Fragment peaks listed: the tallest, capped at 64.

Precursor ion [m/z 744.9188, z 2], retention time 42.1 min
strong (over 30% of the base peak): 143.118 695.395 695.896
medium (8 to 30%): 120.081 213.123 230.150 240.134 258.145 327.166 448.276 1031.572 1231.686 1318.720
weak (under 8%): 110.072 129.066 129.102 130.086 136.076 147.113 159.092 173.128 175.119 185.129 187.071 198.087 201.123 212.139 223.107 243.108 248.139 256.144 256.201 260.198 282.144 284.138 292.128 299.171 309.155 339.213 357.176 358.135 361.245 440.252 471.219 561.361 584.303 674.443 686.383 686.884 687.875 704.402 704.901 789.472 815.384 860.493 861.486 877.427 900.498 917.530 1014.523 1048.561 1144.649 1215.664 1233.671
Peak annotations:
mz,ion
143.118,a1
1031.572,y9
1231.686,y11
448.276,y4
327.166,b3-H2O
1318.720,y12
240.134,b2-H2O
230.150,a2
258.145,b2
129.102,y1-H2O
147.113,y1
1144.649,y10
561.361,y5
789.472,y7
674.443,y6
917.530,y8
361.245,y3
173.128,internal SL-CO
440.252,b4-H2O
260.198,y2
358.135,internal NQD
130.086,y1-NH3
201.123,internal SL
900.498,y8-NH3
243.108,internal NQ
471.219,internal LNQD
357.176,internal QDL
815.384,b7
Potential peptides:
1. [Carbamidomethyl]-LSSLNQDLLSTLK (confidence 85%)
2. anything else (confidence 15%)
Mods: carbamidomethylation on the N-terminus
Molecular formula: C64H113N17O23
Theoretical neutral mass: 1487.8195 Da
Precursor error: +2.4 ppm
Matched intensity: 58%
Cleavages seen: 12 of 12
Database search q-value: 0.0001

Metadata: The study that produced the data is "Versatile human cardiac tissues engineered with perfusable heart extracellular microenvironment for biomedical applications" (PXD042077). Derived from Sus scrofa domesticus. Sample conditions: material: decellularized heart extracellular matrix hydrogel. Proteolysis was carried out with trypsin. MS2 spectra: HCD, acquired on Q Exactive HF.